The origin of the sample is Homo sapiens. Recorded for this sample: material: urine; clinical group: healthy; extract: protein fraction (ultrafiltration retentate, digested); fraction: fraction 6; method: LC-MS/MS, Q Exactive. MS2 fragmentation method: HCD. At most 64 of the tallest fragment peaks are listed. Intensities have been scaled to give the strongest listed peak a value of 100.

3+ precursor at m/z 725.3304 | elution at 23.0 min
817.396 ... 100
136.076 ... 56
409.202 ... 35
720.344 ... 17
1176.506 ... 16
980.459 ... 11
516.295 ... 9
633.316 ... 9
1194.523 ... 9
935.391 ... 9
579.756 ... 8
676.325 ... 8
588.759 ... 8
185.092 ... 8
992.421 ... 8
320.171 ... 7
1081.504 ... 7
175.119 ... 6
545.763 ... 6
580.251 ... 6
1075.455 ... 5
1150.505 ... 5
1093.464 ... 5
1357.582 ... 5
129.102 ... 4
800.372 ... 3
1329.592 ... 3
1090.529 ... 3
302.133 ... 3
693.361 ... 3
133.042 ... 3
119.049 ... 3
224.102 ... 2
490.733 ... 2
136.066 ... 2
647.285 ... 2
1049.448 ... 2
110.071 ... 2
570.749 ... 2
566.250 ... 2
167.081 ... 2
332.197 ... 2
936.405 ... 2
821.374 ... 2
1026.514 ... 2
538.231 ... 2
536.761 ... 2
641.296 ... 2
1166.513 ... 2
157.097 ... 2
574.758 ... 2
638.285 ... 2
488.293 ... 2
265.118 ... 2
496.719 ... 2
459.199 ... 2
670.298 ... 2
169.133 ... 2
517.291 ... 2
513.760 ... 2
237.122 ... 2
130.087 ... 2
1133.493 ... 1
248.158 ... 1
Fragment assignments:
mz,ion
175.12,y1 +R
633.32,y5
720.34,y6 +S
817.40,y7 +P
409.20,y7++
980.46,y8 +Y
490.73,y8++
1081.50,y9 +T
320.17,b2 +RY
516.30,b4 +PV
676.33,b5 +C(cam)
935.39,b8 +GSD
992.42,b9 +G
496.72,b9++
1093.46,b10 +T
1194.52,b11 +T
1357.58,b12 +Y
800.37,y7-NH3
459.20,b8-H2O++
1075.46,b10-H2O
538.23,b10-H2O++
1176.51,b11-H2O
588.76,b11-H2O++
670.30,b12-H2O++
1329.59,a12
157.10,internal PS-CO
167.08,internal PS-H2O
185.09,internal PS
237.12,internal TY-CO
265.12,internal TY
133.04,Imm-C(cam)
136.08,Imm-Y
Possible identities:
- RYPVC(cam)GSDGTTYPSGC(cam)QLR (99%)
Elemental formula: C90H140N28O31S2
Bonds covered: 11 of 18
Protein match: Insulin-like growth factor-binding protein 7 (IGFBP7, Q16270)
Location: 116-134
Taxon: Homo sapiens